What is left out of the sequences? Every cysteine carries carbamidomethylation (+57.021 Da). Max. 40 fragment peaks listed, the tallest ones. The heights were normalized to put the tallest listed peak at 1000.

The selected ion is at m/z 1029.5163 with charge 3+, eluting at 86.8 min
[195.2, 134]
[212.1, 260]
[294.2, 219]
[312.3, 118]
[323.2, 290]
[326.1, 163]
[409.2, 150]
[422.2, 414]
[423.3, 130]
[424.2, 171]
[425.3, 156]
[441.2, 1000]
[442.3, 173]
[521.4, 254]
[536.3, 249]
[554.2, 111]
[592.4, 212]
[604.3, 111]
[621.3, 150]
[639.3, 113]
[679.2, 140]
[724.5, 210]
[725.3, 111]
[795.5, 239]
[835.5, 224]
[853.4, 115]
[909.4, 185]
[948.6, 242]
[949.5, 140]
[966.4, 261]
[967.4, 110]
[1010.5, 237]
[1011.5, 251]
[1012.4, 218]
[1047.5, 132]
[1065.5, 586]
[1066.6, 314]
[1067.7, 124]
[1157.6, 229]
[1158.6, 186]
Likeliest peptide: GHQVVASSSLVPNNDPTLLFTNAGMNQFK, 99%
Modified residues: none
Chemical formula: C135H212N38O43S
Calculated monoisotopic mass: 3085.5291 Da
Error: -0.7 ppm
Matched intensity: 60%
Cleavages seen: 14 of 28
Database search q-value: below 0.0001
Precursor neutral mass: 3085.527 Da
Stretches of unproven order: G1-H2, P12-L19, G24-M25, N26-Q27, F28-K29
Labelled peaks:
m/z 195.2: b2
m/z 294.2: y2
m/z 323.2: b3
m/z 422.2: y3 or b4
m/z 521.4: b5
m/z 536.3: y4
m/z 592.4: b6
m/z 724.5: y6
m/z 725.3: y6 13C
m/z 795.5: y7
m/z 835.5: b9-H2O
m/z 853.4: b9
m/z 909.4: y8
m/z 948.6: b10-H2O
m/z 966.4: b10
m/z 967.4: b10 13C
m/z 1010.5: y9
m/z 1011.5: y18^2+
m/z 1065.5: b11
m/z 1066.6: b11 13C
m/z 1157.6: y10
m/z 1158.6: y10 13C

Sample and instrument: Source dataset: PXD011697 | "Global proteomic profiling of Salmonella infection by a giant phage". Sample conditions: organism: Salmonella enterica serovar Typhimurium; material: cells; medium: M9CA medium with glucose. Protease used: trypsin. Recorded on Orbitrap Fusion Lumos. Expect fragment mass errors of up to 0.5 m/z.